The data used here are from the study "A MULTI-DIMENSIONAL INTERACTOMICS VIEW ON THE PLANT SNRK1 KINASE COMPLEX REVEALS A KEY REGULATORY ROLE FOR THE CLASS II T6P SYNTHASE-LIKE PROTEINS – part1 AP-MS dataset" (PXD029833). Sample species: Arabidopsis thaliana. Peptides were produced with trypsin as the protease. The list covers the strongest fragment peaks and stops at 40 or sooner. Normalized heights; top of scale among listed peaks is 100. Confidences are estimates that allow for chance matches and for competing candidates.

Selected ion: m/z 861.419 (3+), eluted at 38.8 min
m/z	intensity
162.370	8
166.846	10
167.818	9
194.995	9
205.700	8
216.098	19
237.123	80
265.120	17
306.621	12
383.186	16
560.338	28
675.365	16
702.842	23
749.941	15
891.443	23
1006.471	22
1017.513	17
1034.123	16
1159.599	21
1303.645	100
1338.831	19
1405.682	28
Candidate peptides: {"TYNTAADSLLQTPTVDSEN[Deamidated]GVKEK": "90%"}
Mods: deamidation on N19; Elemental formula: C109H176N28O44; Explained intensity: 64%; Bonds covered: 7 of 23
Assignments: y5 560.338, y6 +N[Deamidated] 675.365, y8 +SE 891.443, y9 +D 1006.471, y12 +PTV 1303.645, y13^2 +T 702.842, b2 +TY 265.120, a2 237.123, internal-NT 216.098